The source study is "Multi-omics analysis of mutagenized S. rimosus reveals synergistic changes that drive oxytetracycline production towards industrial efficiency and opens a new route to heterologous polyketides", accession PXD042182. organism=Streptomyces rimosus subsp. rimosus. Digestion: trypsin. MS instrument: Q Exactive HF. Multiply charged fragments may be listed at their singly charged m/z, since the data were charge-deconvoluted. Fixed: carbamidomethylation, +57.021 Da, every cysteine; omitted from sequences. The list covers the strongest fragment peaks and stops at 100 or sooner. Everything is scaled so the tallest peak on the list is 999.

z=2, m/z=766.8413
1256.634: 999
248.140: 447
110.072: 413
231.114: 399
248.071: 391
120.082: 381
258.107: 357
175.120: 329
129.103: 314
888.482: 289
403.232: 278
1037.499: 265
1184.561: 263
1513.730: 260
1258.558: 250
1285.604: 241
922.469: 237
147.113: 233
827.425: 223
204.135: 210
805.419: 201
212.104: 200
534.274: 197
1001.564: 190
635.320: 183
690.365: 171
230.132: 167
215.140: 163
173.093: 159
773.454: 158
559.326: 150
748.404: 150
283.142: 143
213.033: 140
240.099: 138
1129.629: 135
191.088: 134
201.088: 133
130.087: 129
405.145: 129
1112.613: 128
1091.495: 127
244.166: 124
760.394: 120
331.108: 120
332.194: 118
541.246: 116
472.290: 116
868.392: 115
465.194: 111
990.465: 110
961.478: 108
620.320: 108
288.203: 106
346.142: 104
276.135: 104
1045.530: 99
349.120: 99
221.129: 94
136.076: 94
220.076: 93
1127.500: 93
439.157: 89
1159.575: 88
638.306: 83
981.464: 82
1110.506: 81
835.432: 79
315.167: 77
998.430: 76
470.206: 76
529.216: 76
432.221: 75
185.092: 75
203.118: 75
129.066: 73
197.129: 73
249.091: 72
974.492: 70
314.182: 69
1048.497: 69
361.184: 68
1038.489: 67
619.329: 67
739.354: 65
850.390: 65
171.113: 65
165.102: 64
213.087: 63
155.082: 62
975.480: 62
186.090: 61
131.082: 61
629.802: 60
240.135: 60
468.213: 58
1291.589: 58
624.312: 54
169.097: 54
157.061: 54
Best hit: SCTFDSSLTMAQGK (firm, 99%)
Theoretical neutral mass: 1531.6647 Da | Precursor error: +2.2 ppm | Backbone bonds with an ion: 12 of 13 | Source protein: Glyceraldehyde-3-phosphate dehydrogenase 2 (gap2, A0ABY3Z951) | Observed mass: 1531.668 Da | Residues the ladder does not order: S1-C2
Peak identities: 147.113 y1 | 204.135 y2 | 332.194 y3 | 403.232 y4 | 534.274 y5 | 635.320 y6 | 748.404 y7 | 835.432 y8 | 922.469 y9 | 1037.499 y10 | 1184.561 y11 | 1285.604 y12 | 248.071 b2 | 349.120 b3 | 129.103 y1-H2O | 130.087 y1-NH3 | 314.182 y3-H2O | 315.167 y3-NH3 | 331.108 b3-H2O | 220.076 a2 | 120.082 imm F